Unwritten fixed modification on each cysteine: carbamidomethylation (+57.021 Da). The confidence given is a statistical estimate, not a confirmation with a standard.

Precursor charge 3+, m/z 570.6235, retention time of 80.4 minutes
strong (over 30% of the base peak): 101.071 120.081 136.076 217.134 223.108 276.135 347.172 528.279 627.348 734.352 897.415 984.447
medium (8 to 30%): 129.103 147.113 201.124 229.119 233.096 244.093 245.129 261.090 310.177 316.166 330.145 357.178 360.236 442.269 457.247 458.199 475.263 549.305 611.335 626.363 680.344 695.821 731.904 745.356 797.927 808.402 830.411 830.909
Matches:
1) NAKDVVVSYYNFYK (99%)
Calculated mass: 1708.8461 Da
Intensity explained: 45%
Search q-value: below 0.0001
Neutral mass: 1708.849 Da
Residues whose order the peaks leave open: N1-V5, Y10-N11
Peak annotations:
120.08 → Imm-F
129.10 → y(1)-H2O
136.08 → Imm-Y
147.11 → y(1)
310.18 → y(2)
442.27 → internal-KDVV
457.25 → y(3)
528.28 → b(5)
627.35 → b(6)
734.35 → y(5)
897.42 → y(6)
984.45 → y(7)

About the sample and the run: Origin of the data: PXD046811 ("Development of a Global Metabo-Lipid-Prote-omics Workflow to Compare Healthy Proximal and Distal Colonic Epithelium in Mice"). In terms of species, the sample is from Mus musculus. MTBE/MeOH/NH4Cl extraction; protein pellet lysed in urea, reduced, alkylated, trypsin digested, C18 desalted; nanoLC Q Exactive HF-X, DDA, positive mode. The sample: genotype: wild type; health: healthy. Cleaved with trypsin. For these measurements the instrument was Q Exactive HF-X and fragmentation was done by HCD.